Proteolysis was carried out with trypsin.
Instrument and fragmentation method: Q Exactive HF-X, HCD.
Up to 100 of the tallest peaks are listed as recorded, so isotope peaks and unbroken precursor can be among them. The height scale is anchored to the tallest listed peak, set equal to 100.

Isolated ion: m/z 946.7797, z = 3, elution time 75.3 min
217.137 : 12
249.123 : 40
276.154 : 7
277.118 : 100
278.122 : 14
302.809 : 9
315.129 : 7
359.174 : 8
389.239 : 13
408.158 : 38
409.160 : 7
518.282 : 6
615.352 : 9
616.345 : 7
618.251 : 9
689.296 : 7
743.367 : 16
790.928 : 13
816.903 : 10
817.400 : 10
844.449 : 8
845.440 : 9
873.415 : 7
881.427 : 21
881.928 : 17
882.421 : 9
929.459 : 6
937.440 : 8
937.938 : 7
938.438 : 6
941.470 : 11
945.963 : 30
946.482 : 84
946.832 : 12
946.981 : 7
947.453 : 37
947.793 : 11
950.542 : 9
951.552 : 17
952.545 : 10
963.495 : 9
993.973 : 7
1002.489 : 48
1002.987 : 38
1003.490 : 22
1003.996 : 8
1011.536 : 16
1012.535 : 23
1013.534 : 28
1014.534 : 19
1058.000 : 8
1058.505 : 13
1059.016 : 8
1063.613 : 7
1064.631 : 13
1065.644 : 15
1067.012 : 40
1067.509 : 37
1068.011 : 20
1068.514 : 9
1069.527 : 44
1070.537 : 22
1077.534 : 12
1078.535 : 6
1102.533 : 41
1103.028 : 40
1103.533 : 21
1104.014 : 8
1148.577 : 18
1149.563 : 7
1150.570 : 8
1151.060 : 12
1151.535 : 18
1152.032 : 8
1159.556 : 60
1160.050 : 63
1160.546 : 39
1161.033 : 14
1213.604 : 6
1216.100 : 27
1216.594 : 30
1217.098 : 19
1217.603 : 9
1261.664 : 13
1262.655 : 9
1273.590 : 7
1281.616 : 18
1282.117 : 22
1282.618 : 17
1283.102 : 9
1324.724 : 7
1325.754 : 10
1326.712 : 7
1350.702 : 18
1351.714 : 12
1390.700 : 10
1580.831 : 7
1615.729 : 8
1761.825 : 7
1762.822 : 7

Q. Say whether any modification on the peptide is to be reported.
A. Nope.

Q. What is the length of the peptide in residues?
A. Its length is 24 residues.

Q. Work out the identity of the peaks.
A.
mz,ion
276.154,y(2) +EK
389.239,y(3) +L
518.282,y(4) +E
963.495,y(8)
1077.534,y(9) +N
1148.577,y(10) +A
1261.664,y(11) +L
1390.700,y(12) +E
816.903,y(14)^2+ +NQ
881.427,y(15)^2+ +E
1002.489,y(17)^2+ +LE
1067.012,y(18)^2+ +E
1102.533,y(19)^2+ +A
1159.556,y(20)^2+ +N
1216.100,y(21)^2+ +L
1281.616,y(22)^2+ +M
277.118,b(2) +FE
408.158,b(3) +M
1761.825,b(15)
1161.033,b(20)^2+
937.440,y(16)-NH3^2+
993.973,y(17)-NH3^2+
1058.000,y(18)-H2O^2+
1058.505,y(18)-NH3^2+
618.251,b(5)-NH3
689.296,b(6)-NH3
249.123,a(2)
315.129,internal-NAE
359.174,internal-MLN
278.122,b(2) isotope
409.160,b(3) isotope
817.400,y(14)^2+ isotope
881.928,y(15)^2+ isotope
937.938,y(16)-NH3^2+ isotope
938.438,y(16)-NH3^2+ 2nd isotope
1002.987,y(17)^2+ isotope
1003.490,y(17)^2+ 2nd isotope
1003.996,y(17)^2+ 3rd isotope
1067.509,y(18)^2+ isotope
1068.011,y(18)^2+ 2nd isotope
1068.514,y(18)^2+ 3rd isotope
1078.535,y(9) isotope
1103.028,y(19)^2+ isotope
1103.533,y(19)^2+ 2nd isotope
1160.050,y(20)^2+ isotope
1160.546,y(20)^2+ 2nd isotope
1216.594,y(21)^2+ isotope
1217.098,y(21)^2+ 2nd isotope
1217.603,y(21)^2+ 3rd isotope
1282.117,y(22)^2+ isotope
1282.618,y(22)^2+ 2nd isotope
1762.822,b(15) isotope

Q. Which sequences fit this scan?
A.
1) FEMLNAELEENQELANSRMAELEK (0.99)

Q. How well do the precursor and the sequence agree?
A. The calculated m/z is 946.7810, so the error is -1.4 ppm.

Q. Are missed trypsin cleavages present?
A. It contains 1, located after R18.

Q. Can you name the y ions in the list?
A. y2, y3, y4, y8, y9, y10, y11, y12, y14, y15, y17, y18, y19, y20, y21 and y22.

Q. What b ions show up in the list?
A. b2, b3, b15 and b20.